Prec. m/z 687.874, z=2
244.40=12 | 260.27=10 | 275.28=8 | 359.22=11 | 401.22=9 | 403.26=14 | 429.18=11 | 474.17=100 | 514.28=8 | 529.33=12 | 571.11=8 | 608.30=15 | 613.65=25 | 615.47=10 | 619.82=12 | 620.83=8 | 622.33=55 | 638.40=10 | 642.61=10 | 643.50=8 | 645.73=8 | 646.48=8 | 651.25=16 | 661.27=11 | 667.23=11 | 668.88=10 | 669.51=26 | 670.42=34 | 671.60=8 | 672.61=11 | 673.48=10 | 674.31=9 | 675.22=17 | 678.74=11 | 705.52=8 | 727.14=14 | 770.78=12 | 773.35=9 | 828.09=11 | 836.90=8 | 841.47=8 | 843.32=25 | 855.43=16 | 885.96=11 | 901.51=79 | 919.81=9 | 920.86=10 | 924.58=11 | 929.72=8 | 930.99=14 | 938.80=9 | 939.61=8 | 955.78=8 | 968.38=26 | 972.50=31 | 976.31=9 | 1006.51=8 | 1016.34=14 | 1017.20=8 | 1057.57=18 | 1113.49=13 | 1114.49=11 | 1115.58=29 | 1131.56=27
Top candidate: AYPAAPVGGALFQL
Reliability: 99%
Other contenders: nothing close
Elemental formula: C66H99N15O17
Bond coverage: 7 of 13
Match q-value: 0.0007
Neutral mass: 1373.733 Da
Matched peaks: 260.27 is y2 | 403.26 is b4 | 474.17 is b5 | 571.11 is b6 | 670.42 is b7 | 671.60 is b7 isotope | 678.74 is prec-H2O++ | 705.52 is y7 | 855.43 is b10 | 901.51 is y9 | 968.38 is b11 | 972.50 is y10 | 1115.58 is b12

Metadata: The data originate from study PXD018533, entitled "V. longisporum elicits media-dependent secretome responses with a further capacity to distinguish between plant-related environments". Taxon: Verticillium longisporum. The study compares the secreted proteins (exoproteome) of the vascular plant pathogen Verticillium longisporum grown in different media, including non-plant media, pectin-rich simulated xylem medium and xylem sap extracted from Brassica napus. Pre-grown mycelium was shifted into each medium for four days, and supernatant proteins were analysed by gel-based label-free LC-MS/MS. Experimental condition: strain: Vl43; material: culture supernatant (exoproteome); medium: simulated xylem medium; time: 4 days in test medium after 4 days pre-culture. Digestion was done with trypsin. Spectra from LTQ Orbitrap Velos, fragmentation method CID. Fragment masses are of low resolution, good to about 0.5 m/z.